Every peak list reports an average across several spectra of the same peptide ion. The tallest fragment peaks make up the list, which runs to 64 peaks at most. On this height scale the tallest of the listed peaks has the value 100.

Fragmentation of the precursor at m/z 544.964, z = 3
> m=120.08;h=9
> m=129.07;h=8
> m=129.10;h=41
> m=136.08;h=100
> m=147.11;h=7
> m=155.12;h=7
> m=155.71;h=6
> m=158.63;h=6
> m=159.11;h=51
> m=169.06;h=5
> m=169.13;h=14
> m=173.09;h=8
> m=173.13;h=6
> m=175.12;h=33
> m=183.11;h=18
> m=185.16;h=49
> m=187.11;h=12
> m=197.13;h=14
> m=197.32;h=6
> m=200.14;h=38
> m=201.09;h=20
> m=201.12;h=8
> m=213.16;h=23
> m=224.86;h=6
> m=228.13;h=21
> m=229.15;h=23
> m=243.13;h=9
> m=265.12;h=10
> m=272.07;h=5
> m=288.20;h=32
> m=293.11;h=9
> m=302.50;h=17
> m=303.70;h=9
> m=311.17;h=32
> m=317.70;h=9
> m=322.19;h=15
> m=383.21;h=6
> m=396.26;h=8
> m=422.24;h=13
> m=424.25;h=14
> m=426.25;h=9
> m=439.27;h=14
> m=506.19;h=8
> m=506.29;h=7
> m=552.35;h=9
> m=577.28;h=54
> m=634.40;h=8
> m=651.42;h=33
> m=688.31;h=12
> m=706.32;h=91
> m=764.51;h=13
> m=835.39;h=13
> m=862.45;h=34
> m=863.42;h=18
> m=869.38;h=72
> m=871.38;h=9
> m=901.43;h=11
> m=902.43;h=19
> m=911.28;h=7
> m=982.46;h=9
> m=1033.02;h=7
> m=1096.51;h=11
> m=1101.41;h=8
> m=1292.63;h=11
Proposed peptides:
- IVKPVNIYEC[Carbamidomethyl]ELR | 99%
Mods: carbamidomethylation on C10 | Molecular formula: C73H121N19O21S | Theoretical neutral mass: 1631.8705 Da | Order taken from the database: I1-V2, P4-V5, C10-E11
Labelled peaks:
imm Y: 136.08
y_5: 706.32
y_6: 869.38
y_4: 577.28
a_2: 185.16
NI-CO internal: 200.14
b_6: 651.42
y_1: 175.12
y_2: 288.20
PVN internal: 311.17
b_2: 213.16
NI internal: 228.13
PVNI internal: 424.25
PV internal: 197.13
PV-CO internal: 169.13
KPVN internal: 439.27
b_7: 764.51
y_5-H2O: 688.31
y_10: 1292.63
y_8: 1096.51
YE-CO internal: 265.12
YE internal: 293.11
b_6-NH3²⁺: 317.70
y_7: 982.46
EL internal: 243.13

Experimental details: Derived from Escherichia coli. The experiment used HCD for fragmentation.